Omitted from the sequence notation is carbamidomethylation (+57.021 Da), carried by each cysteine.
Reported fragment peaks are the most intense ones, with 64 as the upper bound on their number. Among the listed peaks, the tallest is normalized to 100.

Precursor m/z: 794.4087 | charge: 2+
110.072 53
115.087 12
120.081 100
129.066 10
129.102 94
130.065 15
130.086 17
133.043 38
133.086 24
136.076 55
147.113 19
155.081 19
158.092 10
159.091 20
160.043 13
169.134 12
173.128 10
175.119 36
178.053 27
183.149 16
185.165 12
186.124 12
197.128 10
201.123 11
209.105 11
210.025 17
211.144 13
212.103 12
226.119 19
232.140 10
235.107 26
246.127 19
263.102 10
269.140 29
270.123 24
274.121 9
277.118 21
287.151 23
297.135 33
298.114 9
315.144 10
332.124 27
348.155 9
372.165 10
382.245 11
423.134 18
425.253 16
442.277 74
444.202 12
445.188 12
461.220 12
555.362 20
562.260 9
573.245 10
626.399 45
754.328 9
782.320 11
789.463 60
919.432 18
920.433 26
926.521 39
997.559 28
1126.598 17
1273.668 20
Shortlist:
1. QWFEAHYALPLGR (confidence 99%)
Modifications: none; Chemical formula: C76H106N20O18; Theoretical neutral mass: 1586.7994 Da; Precursor error: +2.2 ppm; Backbone bonds with an ion: 10 of 12; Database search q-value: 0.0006; Residues whose order the peaks leave open: Q1-W2, P10-L11
Peak labels: 175.119 y1, 232.140 y2, 442.277 y4, 555.362 y5, 626.399 y6, 789.463 y7, 926.521 y8, 997.559 y9, 1126.598 y10, 1273.668 y11, 315.144 b2, 158.092 y1-NH3, 425.253 y4-NH3, 297.135 b2-H2O, 444.202 b3-H2O, 445.188 b3-NH3, 573.245 b4-H2O, 782.320 b6-NH3, 287.151 a2, 183.149 int(LP-CO), 209.105 int(AH), 211.144 int(LP), 235.107 int(YA), 277.118 int(FE), 348.155 int(FEA), 372.165 int(AHY), 110.072 imm. H, 120.081 imm. F, 136.076 imm. Y, 159.091 imm. W

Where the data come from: Sampled organism(s): Xenopus laevis. Sample conditions: material: oocyte lysate, cross-linked, size-exclusion void-volume fractions; time: stage II oocyte. The proteins were cleaved with trypsin. Source instrument: Q Exactive.